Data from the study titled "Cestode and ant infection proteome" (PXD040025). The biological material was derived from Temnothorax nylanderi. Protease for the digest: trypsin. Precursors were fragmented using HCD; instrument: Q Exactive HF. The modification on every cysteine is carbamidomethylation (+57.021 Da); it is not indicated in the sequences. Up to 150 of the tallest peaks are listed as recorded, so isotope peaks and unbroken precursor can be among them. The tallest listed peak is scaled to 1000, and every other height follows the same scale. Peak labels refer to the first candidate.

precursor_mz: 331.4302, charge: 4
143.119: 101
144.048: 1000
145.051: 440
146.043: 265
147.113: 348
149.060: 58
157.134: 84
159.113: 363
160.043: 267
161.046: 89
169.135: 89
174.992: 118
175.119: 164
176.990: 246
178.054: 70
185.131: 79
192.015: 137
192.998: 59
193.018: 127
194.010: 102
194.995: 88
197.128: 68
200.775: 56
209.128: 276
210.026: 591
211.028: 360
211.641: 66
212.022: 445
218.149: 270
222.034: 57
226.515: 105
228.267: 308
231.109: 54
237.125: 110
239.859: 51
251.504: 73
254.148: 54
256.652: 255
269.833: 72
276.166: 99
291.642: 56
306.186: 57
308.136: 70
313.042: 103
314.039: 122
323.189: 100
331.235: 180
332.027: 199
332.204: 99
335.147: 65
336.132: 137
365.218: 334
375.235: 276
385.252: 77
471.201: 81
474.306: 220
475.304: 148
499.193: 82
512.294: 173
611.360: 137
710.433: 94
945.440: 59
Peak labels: 175.119 is y1+; 276.166 is y2+; 375.235 is y3+; 512.294 is y4+; 256.652 is y4++; 611.360 is y5+; 306.186 is y5++; 710.433 is y6+; 269.833 is y7+++; 335.147 is b3-H2O+; 336.132 is b3-NH3+; 499.193 is b4-NH3+
Best hit: QSHYPVVHVTR
Match confidence: 0.99
Monoisotopic mass: 1321.6891 Da | Mass error: +1.9 ppm | Intensity explained: 15% | Bond coverage: 7 of 10 | Residues the ladder does not order: Q1-Y4